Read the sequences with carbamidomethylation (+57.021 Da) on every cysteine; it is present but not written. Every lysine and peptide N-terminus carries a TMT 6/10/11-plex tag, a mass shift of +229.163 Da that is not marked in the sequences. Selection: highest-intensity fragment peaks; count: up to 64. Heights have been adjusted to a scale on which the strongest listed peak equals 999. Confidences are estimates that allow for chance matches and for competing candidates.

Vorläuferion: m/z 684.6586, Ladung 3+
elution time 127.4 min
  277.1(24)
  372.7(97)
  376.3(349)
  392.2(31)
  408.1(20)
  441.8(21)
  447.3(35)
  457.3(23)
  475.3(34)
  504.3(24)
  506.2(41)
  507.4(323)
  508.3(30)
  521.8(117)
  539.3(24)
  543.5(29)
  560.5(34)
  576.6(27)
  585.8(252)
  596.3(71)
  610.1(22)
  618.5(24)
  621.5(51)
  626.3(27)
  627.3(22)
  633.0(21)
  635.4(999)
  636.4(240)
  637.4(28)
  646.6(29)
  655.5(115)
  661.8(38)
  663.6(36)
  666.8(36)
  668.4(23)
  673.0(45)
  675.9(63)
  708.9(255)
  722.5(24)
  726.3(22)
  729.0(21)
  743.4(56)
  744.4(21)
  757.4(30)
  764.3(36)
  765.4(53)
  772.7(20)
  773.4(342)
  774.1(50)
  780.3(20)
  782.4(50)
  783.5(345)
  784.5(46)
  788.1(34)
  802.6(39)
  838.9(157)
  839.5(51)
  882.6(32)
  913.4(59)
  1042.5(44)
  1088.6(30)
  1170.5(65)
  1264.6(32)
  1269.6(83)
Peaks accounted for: y(1) 376.3 | y(4)^2+ 392.2 | y(5)^2+ 441.8 | y(2) 507.4 | y(2) iso1 508.3 | b(6)^2+ 521.8 | b(7)^2+ 585.8 | b(8)^2+ 635.4 | y(3) 636.4 | y(4)-18 765.4 | b(10)^2+ 773.4 | y(4) 783.5 | y(4) iso1 784.5 | b(11)^2+ 838.9 | y(5) 882.6 | b(5) 913.4 | b(6) 1042.5 | b(7) 1170.5 | b(8) 1269.6
Possible sequences:
1) MEM[+15.9949]EM[+15.9949]EQVFEMK	uncertain, 45%
2) M[+15.9949]EMEM[+15.9949]EQVFEMK	uncertain, 40%
3) M[+15.9949]EM[+15.9949]EMEQVFEMK	outside chance, 15%
These differ only in where the modification sits.
Organism: Homo sapiens
Precursor neutral mass: 2050.954 Da

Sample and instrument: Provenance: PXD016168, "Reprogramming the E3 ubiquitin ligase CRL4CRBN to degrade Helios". The sample originates from Homo sapiens. Conditions of this sample: run type: fraction series; strain: Jurkat; material: cells; health: T-cell acute lymphoblastic leukemia cell line; time: 4 hours; tmt channels: vehicle (DMSO) x3, ALV1 1 µM, ALV2 1 µM; fraction: 23. Protease used: trypsin. MS instrument: Orbitrap Fusion Lumos | fragmentation: CID. Low-resolution MS/MS; allow 0.5 m/z on fragment masses.